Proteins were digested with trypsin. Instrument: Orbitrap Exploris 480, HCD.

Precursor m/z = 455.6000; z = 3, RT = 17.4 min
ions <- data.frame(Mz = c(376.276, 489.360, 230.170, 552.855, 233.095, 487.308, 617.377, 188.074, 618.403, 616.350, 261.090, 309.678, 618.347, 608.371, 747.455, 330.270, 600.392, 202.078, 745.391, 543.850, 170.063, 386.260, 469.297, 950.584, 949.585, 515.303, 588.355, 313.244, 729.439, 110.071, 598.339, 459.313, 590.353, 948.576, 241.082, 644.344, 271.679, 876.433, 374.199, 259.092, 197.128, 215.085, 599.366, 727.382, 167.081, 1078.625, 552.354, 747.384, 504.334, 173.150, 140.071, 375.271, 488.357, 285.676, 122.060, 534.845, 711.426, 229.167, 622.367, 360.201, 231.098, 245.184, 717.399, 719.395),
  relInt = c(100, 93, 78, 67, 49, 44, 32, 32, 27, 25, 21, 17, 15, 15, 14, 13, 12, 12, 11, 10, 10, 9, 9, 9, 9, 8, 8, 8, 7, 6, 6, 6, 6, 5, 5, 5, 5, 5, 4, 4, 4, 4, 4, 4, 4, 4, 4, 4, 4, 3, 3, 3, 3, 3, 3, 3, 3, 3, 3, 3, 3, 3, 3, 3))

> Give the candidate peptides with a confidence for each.
MEK(+229.16)EELK(+229.16) [secure, 99%]

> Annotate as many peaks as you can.
y1	376.276
y2	489.360
y2++	245.184
y3	618.403
y5++	552.855
y6++	617.377
b2	261.090
b3	618.347
b3++	309.678
b4	747.384
b4++	374.199
b5	876.433
y3-H2O	600.392
y4-H2O	729.439
y5-H2O++	543.850
y6-H2O++	608.371
a2	233.095
a3	590.353
a4	719.395
int(EE-CO)	231.098
int(EE-H2O)	241.082
int(EE)	259.092
int(EK(+229.16)-CO)	459.313
int(EK(+229.16)-H2O)	469.297
int(EK(+229.16))	487.308
int(EK(+229.16)E-H2O)	598.339
int(EK(+229.16)E)	616.350
int(EK(+229.16)EE)	745.391
whole tag	230.170

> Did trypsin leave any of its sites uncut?
1 found, after K3.